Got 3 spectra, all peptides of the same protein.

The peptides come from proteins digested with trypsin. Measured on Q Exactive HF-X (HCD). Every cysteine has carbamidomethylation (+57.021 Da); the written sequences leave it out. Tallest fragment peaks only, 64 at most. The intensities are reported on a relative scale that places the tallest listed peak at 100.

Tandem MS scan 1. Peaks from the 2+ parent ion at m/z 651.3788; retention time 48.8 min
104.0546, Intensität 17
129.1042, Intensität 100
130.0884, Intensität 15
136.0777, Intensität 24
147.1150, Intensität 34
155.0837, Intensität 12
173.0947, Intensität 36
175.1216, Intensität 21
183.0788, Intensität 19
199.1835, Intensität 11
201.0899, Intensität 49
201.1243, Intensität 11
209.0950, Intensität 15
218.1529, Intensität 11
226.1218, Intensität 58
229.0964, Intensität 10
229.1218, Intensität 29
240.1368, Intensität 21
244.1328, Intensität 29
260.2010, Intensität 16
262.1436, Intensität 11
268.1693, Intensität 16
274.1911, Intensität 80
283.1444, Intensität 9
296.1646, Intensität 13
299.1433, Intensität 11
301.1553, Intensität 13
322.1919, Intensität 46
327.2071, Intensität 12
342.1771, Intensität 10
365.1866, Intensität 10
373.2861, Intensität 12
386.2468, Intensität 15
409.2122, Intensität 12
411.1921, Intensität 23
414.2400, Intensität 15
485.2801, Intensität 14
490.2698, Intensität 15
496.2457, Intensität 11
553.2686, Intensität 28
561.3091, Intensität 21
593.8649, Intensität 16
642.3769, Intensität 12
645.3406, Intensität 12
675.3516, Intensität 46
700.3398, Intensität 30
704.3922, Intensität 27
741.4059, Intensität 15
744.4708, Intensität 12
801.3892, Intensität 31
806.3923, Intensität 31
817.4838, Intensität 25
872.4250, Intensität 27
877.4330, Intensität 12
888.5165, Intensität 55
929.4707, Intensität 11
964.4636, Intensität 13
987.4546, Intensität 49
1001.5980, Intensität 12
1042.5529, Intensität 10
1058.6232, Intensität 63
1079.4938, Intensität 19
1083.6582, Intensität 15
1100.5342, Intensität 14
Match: DKGLALSEDILK (prob. 99%)
Peak labels:
129.1042 y1-H2O
130.0884 y1-NH3
147.1150 y1
226.1218 b2-H2O
244.1328 b2
260.2010 y2
283.1444 b3-H2O
301.1553 b3
373.2861 y3
386.2468 a4
414.2400 b4
485.2801 b5
593.8649 y11++
642.3769 precursor-H2O++
704.3922 y6
817.4838 y7
888.5165 y8
929.4707 b9
1001.5980 y9
1042.5529 b10
1058.6232 y10
Another precursor seems to contribute: QKYPQLLDSAMNATDVR (3+, m/z 650.67): y1 175.1216, y2 274.1911, y4 490.2698, y5 561.3091, b5 645.3406, y6 675.3516, y7 806.3923, y8 877.4330, y9 964.4636, y10 1079.4938

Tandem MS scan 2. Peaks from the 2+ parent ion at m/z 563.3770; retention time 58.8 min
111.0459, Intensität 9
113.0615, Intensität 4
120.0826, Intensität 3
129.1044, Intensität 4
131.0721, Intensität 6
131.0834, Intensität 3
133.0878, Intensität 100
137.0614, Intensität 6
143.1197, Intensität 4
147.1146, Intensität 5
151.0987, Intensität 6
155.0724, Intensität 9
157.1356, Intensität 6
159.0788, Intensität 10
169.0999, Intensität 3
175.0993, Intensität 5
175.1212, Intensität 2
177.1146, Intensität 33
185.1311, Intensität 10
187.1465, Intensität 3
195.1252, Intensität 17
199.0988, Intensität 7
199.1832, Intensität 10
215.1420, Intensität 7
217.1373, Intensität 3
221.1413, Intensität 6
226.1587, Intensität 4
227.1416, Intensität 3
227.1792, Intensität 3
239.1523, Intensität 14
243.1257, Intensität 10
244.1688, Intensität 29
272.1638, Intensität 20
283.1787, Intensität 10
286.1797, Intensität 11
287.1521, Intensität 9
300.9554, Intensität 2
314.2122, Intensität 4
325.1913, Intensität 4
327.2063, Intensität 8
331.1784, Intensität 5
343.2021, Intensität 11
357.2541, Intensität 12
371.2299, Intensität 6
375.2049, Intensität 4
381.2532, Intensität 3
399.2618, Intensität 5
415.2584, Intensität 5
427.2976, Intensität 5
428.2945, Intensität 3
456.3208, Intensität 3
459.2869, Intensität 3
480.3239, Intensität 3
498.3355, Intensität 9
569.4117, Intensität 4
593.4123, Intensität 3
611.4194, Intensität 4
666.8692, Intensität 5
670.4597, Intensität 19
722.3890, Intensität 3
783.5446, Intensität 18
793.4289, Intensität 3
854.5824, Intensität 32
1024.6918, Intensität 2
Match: TGIALTLVLPK (prob. 90%)
Peak labels:
129.1044 y1-H2O
131.0834 a2
147.1146 y1
159.0788 b2
226.1587 y2-H2O
227.1416 y2-NH3
244.1688 y2
272.1638 b3
286.1797 internal-ALT
314.2122 internal-TLV
325.1913 b4-H2O
343.2021 b4
357.2541 y3
427.2976 internal-LTLV
456.3208 y4
569.4117 y5
670.4597 y6
783.5446 y7
854.5824 y8
1024.6918 y10

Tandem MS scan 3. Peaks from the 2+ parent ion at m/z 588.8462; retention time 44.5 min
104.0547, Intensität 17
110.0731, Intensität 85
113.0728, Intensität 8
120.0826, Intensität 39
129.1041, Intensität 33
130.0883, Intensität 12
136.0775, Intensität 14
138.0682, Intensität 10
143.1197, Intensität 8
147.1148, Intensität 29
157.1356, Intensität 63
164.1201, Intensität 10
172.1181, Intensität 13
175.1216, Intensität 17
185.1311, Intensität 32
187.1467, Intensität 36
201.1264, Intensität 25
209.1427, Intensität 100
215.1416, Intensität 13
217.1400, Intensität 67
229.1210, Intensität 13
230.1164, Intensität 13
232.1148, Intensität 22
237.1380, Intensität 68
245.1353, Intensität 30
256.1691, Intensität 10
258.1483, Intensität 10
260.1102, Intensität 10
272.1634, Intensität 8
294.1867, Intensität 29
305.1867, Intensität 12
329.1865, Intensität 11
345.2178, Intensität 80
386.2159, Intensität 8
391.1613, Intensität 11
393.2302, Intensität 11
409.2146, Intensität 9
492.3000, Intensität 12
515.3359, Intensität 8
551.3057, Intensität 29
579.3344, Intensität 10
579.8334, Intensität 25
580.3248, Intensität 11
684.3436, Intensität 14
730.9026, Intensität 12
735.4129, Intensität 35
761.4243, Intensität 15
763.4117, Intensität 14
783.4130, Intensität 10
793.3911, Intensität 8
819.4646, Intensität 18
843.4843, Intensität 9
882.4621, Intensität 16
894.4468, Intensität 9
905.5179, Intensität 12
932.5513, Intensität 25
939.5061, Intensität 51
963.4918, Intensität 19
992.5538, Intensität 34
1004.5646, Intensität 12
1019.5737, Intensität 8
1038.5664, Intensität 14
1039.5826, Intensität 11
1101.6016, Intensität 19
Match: ALSGLGYAVPTK (prob. 90%)
Peak labels:
129.1041 y1-H2O
130.0883 y1-NH3
136.0775 Imm-Y
147.1148 y1
157.1356 a2
185.1311 b2
258.1483 internal-LSG
272.1634 b3
329.1865 b4
345.2178 y3
579.8334 precursor-H2O++
580.3248 precursor-NH3++
735.4129 y7
905.5179 y9
992.5538 y10
Another precursor seems to contribute: HVGVVFQDFK (2+, m/z 588.32): b2 237.1380, y2 294.1867, b4 393.2302, y3 409.2146, b5 492.3000, y5 684.3436, y6 783.4130, b8 882.4621, y8 939.5061

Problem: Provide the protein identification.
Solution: ATP-dependent RNA helicase DbpA (dbpA, A0AAW8RGK3, Carnobacterium divergens).

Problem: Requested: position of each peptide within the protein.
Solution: ALSGLGYAVPTK (18-29), TGIALTLVLPK (341-351), DKGLALSEDILK (398-409).

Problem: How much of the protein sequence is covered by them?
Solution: Of the 483 residues in the protein, the peptides cover 35, or 7%.